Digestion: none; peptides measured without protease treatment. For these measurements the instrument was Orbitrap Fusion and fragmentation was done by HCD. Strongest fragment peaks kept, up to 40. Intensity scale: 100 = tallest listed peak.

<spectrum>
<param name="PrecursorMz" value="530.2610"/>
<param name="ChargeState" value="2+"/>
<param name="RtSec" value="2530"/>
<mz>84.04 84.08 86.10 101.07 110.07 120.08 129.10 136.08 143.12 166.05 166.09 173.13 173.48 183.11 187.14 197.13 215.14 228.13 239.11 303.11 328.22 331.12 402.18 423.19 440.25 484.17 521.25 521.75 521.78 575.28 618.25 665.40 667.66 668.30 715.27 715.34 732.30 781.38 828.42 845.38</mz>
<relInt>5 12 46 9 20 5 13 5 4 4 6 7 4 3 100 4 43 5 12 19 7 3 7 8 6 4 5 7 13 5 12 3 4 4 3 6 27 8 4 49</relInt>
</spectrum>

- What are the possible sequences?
  TLLNSEVHM(+15.99) [0.99]

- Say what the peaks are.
  Imm-E-H2O at 84.04; Imm-L/I at 86.10; Imm-H at 110.07; y1 at 166.05; a2 at 187.14; b2-H2O at 197.13; b2 at 215.14; internal LN at 228.13; y2-CH4SO at 239.11; y2 at 303.11; b3 at 328.22; internal NSE at 331.12; y3 at 402.18; y7 2+ at 423.19; prec-H2O 2+ at 521.25; prec-NH3 2+ at 521.75; y5 at 618.25; y6-CH4SO at 668.30; y6-NH3 at 715.27; y6 at 732.30; y7-CH4SO at 781.38; y7 at 845.38

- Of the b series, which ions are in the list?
  b2 and b3.